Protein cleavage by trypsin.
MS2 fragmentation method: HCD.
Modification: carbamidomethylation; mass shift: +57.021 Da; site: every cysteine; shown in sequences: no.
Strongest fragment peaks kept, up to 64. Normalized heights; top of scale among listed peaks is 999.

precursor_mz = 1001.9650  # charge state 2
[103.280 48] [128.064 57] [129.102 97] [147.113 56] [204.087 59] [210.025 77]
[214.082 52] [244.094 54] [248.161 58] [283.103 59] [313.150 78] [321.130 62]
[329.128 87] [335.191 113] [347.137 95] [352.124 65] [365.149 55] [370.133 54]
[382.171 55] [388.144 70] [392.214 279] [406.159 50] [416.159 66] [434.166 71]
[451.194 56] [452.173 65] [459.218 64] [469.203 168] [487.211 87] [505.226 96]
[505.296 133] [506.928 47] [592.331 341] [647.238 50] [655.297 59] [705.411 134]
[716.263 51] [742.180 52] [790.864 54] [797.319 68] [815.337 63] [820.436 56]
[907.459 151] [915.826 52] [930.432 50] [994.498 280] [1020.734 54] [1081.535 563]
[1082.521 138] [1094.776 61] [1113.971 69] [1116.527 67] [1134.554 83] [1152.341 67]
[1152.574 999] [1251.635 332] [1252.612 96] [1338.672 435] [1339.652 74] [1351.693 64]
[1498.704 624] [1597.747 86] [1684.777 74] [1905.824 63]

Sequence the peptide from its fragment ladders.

Neutral precursor mass: 2001.915 Da, from m/z 1001.9650 at charge 2+.

y series (read from the C-terminus; start 19.018, water plus a proton):
y1 147.113: +128.095 = K
y2 248.161: +101.048 = T
y3 335.191: +87.030 = S
y4 392.214: +57.023 = G
y5 505.296: +113.082 = L/I
y6 592.331: +87.035 = S
y7 705.411: +113.080 = L/I
y8 820.436: +115.025 = D
y9 907.459: +87.023 = S
y10 994.498: +87.039 = S
y11 1081.535: +87.037 = S
y12 1152.574: +71.039 = A
y13 1251.635: +99.061 = V
y14 1338.672: +87.037 = S
y15 1498.704: +160.032 = C(+57.02)
Whole peptide (MH+) minus the last y ion: 504.22 = a stretch of undetermined residues

b series | from N-terminus | start H+ (1.007):
b? 406.159: +405.152 = a stretch of undetermined residues
b? 505.226: +99.067 = V

So far the sequence reads [gap 405.152]VCSVASSSDLSLGSTK, with masses in place of the unread parts. Read L as L or I.

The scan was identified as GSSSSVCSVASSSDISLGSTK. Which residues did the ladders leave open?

405.152 Da is GSSSS, whose residues add up to 405.150.
Calculated mass 2001.916 Da; observed 2001.915 Da.

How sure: secure, 99%
Labelled peaks:
* 129.102 = y1-H2O+
* 147.113 = y1+
* 214.082 = b3-H2O+
* 248.161 = y2+
* 329.128 = internal-SVC-H2O
* 335.191 = y3+
* 347.137 = internal-SVC
* 388.144 = b5-H2O+
* 392.214 = y4+
* 406.159 = b5+
* 434.166 = internal-SSVC
* 487.211 = b6-H2O+
* 505.226 = b6+
* 505.296 = y5+
* 592.331 = y6+
* 647.238 = b7-H2O+
* 705.411 = y7+
* 790.864 = y16-NH3++
* 820.436 = y8+
* 907.459 = y9+
* 994.498 = y10+
* 1081.535 = y11+
* 1134.554 = y12-H2O+
* 1152.574 = y12+
* 1251.635 = y13+
* 1338.672 = y14+
* 1498.704 = y15+
* 1597.747 = y16+
* 1684.777 = y17+